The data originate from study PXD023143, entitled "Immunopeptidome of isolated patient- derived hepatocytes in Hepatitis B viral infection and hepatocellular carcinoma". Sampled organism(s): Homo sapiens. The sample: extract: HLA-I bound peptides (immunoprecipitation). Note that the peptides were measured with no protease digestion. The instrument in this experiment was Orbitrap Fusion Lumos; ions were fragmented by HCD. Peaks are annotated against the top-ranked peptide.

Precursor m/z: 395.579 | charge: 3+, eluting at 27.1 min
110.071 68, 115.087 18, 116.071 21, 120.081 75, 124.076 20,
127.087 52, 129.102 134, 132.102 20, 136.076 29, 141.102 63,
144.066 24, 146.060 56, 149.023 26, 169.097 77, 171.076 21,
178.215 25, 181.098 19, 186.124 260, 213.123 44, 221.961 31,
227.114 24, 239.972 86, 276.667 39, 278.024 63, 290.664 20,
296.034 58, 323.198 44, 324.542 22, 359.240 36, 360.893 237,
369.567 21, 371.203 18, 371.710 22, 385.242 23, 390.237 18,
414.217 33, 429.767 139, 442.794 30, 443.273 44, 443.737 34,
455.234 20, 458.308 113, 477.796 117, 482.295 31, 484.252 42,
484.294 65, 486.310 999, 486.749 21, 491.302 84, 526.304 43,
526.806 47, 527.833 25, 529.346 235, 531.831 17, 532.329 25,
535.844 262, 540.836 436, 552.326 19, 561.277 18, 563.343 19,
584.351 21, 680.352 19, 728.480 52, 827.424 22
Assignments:
y1 +L: 132.102
y3 +RA: 359.240
y4 +V: 458.308
y5 +A: 529.346
y7 +AK: 728.480
y8++ +R: 442.794
y9++ +S: 486.310
y9+++: 324.542
y10++ +V: 535.844
y9-NH3++: 477.796
a2: 186.124
internal SRAK: 443.273
Proposed sequence: NVSRAKAVRAL
Reliability: very high, 99%
Modified residues: none; Elemental formula: C50H93N19O14; Matched intensity: 45%; Bonds covered: 8 of 10